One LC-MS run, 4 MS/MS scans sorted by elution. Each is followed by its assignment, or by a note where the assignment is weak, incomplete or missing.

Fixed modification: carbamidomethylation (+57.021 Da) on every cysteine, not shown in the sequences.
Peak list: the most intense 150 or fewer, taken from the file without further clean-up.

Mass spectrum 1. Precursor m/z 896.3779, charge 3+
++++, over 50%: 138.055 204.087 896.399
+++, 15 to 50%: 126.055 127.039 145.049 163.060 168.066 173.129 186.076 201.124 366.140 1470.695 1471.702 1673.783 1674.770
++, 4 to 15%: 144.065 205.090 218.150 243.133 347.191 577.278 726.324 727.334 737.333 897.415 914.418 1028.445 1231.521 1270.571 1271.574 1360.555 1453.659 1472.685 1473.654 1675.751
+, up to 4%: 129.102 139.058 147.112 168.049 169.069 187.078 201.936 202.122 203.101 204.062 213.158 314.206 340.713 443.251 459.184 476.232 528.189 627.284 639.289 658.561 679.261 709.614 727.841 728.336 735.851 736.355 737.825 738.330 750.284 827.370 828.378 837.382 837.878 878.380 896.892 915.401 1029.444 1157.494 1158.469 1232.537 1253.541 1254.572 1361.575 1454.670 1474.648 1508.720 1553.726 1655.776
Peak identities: y1 at 147.112, y2 at 218.150, y3 at 347.191, y4 at 476.232, y5 at 639.289, y6 at 726.324, y7 at 827.370, y8 at 914.418, y9 at 1028.445, y10 at 1157.494, y11 at 1270.571, b2 at 201.124, b3 at 314.206, b4 at 443.251, b11 at 1253.541, y1-H2O at 129.102, y11-NH3²⁺ at 627.284, a2 at 173.129, oxonium HexNAc fragment at 138.055, oxonium HexNAc fragment at 144.065, oxonium HexNAc-2H2O at 168.066, oxonium HexNAc-H2O at 186.076, oxonium HexNAc at 204.087, oxonium HexHexNAc at 366.140, oxonium Hex2HexNAc at 528.189, Y0²⁺ at 735.851, Y1²⁺ at 837.382, Y0 at 1470.695, Y1 at 1673.783, int. VL at 213.158, int. LE at 243.133, oxonium HexNAc fragment+i at 139.058, oxonium HexNAc-2H2O+i at 169.069, oxonium HexNAc-H2O+i at 187.078, oxonium HexNAc+i at 205.090, y6+i at 727.334, y6+2i at 728.336, Y0²⁺+i at 736.355, y7+i at 828.378, Y1²⁺+i at 837.878, y9+i at 1029.444, y11+i at 1271.574, Y0+i at 1471.702
Putative peptide: TVLEN(+1216.42)STSYEEAK, 90%

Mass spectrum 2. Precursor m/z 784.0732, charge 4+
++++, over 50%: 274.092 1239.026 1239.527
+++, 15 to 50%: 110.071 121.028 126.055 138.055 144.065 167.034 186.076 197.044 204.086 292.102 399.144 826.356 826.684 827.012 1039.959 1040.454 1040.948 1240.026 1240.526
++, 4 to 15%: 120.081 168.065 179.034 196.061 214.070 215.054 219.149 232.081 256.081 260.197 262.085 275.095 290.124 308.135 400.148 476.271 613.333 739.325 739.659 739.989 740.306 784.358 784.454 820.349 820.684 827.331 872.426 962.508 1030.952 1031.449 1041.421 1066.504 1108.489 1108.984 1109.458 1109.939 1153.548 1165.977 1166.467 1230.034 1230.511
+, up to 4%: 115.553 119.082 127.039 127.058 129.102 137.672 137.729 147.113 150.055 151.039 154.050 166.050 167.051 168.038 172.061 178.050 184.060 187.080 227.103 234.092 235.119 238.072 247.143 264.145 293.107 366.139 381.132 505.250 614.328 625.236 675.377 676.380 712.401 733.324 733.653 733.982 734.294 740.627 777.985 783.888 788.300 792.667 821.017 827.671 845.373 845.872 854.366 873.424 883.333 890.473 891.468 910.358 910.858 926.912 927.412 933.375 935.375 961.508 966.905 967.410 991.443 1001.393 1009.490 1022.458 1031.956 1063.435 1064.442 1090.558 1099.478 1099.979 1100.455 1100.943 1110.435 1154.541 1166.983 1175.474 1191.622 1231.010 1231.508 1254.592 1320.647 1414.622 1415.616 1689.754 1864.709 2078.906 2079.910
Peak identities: y1 at 147.113, y2 at 260.197, y4 at 476.271, y5 at 613.333, y6 at 712.401, y7 at 872.426, y8 at 1009.490, y8²⁺ at 505.250, y9 at 1066.504, y10 at 1153.548, y11 at 1254.592, y12 at 1414.622, y14 at 1689.754, y15²⁺ at 926.912, y16²⁺ at 991.443, y17 at 2078.906, y17²⁺ at 1039.959, y18²⁺ at 1108.489, y18³⁺ at 739.325, y19³⁺ at 792.667, b2 at 262.085, b3 at 399.144, b5 at 625.236, b6 at 788.300, b7 at 935.375, b8 at 1063.435, b14²⁺ at 883.333, b16²⁺ at 1001.393, b19²⁺ at 1165.977, y1-H2O at 129.102, y17-H2O²⁺ at 1030.952, y18-H2O²⁺ at 1099.478, b3-H2O at 381.132, a2 at 234.092, oxonium HexNAc fragment at 138.055, oxonium HexNAc fragment at 144.065, oxonium HexNAc-2H2O at 168.065, oxonium HexNAc-H2O at 186.076, oxonium HexNAc at 204.086, oxonium NeuAc-H2O at 274.092, oxonium NeuAc at 292.102, oxonium HexHexNAc at 366.139, Y0³⁺ at 826.356, Y0²⁺ at 1239.026, int. PE at 227.103, int. HP at 235.119, H immonium at 110.071, F immonium at 120.081, oxonium HexNAc-H2O+i at 187.080, oxonium NeuAc-H2O+i at 275.095, oxonium NeuAc+i at 293.107, b3+i at 400.148, y18³⁺+i at 739.659, y18³⁺+2i at 739.989, Y0³⁺+i at 826.684, Y0³⁺+2i at 827.012, y7+i at 873.424, y15²⁺+i at 927.412, y17-H2O²⁺+i at 1031.449, y17-H2O²⁺+2i at 1031.956, y17²⁺+i at 1040.454, y17²⁺+2i at 1040.948, b8+i at 1064.442, y18-H2O²⁺+i at 1099.979, y18²⁺+i at 1108.984, Y0²⁺+i at 1239.527, Y0²⁺+2i at 1240.026, Y0²⁺+3i at 1240.526, y12+i at 1415.616, y17+i at 2079.910
Putative peptide: TCHPEYFQCTSGHCVHSELK with O-linked sugar of composition HexNAc1Hex1NeuAc1 (+656.228 Da) (unlocalised), 90%

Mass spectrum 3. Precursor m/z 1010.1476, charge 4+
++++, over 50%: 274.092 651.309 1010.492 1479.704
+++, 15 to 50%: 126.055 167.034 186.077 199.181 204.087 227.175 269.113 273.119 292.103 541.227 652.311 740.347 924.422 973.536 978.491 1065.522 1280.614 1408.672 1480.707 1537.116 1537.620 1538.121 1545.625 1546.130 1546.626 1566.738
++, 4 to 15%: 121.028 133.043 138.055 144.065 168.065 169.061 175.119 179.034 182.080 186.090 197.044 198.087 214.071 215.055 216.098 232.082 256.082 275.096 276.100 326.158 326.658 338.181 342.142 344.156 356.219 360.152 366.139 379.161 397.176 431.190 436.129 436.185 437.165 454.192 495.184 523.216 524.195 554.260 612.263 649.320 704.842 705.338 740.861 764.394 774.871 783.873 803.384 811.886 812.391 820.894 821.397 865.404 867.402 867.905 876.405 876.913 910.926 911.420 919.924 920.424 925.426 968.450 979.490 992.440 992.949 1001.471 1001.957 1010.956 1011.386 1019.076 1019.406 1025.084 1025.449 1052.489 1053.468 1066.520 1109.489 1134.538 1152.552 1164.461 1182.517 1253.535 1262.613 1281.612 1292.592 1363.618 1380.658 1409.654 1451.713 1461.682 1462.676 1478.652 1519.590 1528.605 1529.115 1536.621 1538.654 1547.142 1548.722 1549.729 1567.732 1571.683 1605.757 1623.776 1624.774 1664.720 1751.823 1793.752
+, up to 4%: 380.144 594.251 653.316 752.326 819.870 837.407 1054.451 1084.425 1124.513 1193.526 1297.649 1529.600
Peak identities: none made
Putative peptide: unknown

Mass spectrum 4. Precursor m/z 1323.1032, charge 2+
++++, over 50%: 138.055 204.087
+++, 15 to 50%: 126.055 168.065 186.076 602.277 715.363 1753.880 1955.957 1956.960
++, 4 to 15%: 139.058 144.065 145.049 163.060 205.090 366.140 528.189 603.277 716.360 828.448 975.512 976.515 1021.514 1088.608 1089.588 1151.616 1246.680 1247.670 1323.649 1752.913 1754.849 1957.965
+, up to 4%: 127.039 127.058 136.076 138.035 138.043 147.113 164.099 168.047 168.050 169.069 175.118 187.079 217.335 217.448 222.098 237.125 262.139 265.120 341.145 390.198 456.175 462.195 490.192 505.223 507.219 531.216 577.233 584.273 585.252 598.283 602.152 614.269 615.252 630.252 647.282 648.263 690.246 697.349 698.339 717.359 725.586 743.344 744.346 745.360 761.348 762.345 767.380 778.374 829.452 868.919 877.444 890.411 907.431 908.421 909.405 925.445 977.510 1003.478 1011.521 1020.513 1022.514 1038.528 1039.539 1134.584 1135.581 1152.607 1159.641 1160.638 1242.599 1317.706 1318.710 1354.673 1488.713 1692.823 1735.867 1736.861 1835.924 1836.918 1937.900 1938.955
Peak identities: y2 at 262.139, y3 at 390.198, y4 at 505.223, y5 at 602.277, y6 at 715.363, y7 at 828.448, y8 at 975.512, y9 at 1088.608, y10 at 1159.641, y11 at 1246.680, y12 at 1317.706, b5 at 507.219, b8 at 778.374, b9 at 925.445, b10 at 1038.528, b11 at 1151.616, y5-H2O at 584.273, y6-H2O at 697.349, y6-NH3 at 698.339, b5-NH3 at 490.192, b6-NH3 at 577.233, b7-H2O at 647.282, b7-NH3 at 648.263, b8-NH3 at 761.348, b9-H2O at 907.431, b9-NH3 at 908.421, b10-H2O at 1020.513, b10-NH3 at 1021.514, b11-NH3 at 1134.584, a2 at 237.125, oxonium HexNAc fragment at 138.055, oxonium HexNAc fragment at 144.065, oxonium HexNAc-2H2O at 168.065, oxonium HexNAc-H2O at 186.076, oxonium HexNAc at 204.087, oxonium HexHexNAc at 366.140, oxonium Hex2HexNAc at 528.189, Y0 at 1752.913, Y1 at 1955.957, int. PDQ at 341.145, int. PDQD at 456.175, Y immonium at 136.076, oxonium HexNAc fragment+i at 139.058, oxonium HexNAc-2H2O+i at 169.069, oxonium HexNAc-H2O+i at 187.079, oxonium HexNAc+i at 205.090, y5+i at 603.277, y6+i at 716.360, y6+2i at 717.359, y7+i at 829.452, y8+i at 976.515, y8+2i at 977.510, b10-NH3+i at 1022.514, b10+i at 1039.539, b11-NH3+i at 1135.581, y10+i at 1160.638, y12+i at 1318.710, Y1+i at 1956.960, Y1+2i at 1957.965
Putative peptide: YTGN(+892.32)ASALFILPDQDK, 90%

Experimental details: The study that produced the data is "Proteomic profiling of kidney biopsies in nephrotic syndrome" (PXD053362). The sample was obtained from Homo sapiens. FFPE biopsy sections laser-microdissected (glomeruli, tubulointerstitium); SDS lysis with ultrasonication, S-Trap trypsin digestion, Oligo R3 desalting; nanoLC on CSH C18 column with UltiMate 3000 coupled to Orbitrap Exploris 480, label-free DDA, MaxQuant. Experimental condition: material: laser-microdissected kidney biopsy tissue (FFPE); clinical group: idiopathic nephrotic syndrome. Digest: trypsin. Spectra were acquired by HCD fragmentation; the instrument was Orbitrap Exploris 480.